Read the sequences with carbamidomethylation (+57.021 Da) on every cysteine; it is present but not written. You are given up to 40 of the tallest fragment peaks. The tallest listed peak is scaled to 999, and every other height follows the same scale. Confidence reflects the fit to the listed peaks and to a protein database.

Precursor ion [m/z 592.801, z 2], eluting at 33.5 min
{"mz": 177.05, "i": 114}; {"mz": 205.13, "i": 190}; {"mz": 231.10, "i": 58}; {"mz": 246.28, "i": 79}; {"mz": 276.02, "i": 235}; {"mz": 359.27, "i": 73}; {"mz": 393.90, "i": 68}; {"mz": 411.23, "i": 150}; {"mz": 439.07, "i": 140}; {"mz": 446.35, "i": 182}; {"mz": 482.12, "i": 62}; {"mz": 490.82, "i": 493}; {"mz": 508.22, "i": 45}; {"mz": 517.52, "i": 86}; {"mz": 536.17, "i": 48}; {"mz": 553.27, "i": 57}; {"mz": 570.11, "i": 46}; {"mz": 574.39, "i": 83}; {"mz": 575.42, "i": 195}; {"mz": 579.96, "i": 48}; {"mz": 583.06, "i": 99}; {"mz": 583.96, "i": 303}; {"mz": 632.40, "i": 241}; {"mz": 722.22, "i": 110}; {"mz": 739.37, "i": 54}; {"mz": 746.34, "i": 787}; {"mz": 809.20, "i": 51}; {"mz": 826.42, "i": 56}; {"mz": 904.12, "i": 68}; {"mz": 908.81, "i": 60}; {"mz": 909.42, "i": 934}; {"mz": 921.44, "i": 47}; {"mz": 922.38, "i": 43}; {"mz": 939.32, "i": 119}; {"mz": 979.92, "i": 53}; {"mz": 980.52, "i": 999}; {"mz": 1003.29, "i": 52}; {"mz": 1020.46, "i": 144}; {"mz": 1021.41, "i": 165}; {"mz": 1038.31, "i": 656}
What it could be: {"GFAYNDASLVK": "99%"}
Modifications: none | Backbone bonds with an ion: 9 of 10 | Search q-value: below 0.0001
Identified fragments:
- 177.05: a2
- 205.13: b2
- 246.28: y2
- 276.02: b3
- 359.27: y3
- 411.23: a4
- 439.07: b4
- 446.35: y4
- 490.82: y9++
- 517.52: y5
- 536.17: b5-NH3
- 553.27: b5
- 583.96: p-H2O++
- 632.40: y6
- 722.22: b7-NH3
- 739.37: b7
- 746.34: y7
- 809.20: b8-NH3
- 826.42: b8
- 909.42: y8
- 921.44: b9-H2O
- 939.32: b9
- 980.52: y9
- 1020.46: b10-H2O
- 1021.41: b10-NH3
- 1038.31: b10

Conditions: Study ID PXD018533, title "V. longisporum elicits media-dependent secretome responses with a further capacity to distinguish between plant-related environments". Species of origin: Verticillium longisporum. Sample details: strain: Vl43; material: culture supernatant (exoproteome); medium: simulated xylem medium; time: 4 days in test medium after 4 days pre-culture. The protease used was trypsin. Mass spectrometer LTQ Orbitrap Velos, fragmentation CID. Fragment m/z values are accurate only to about 0.5.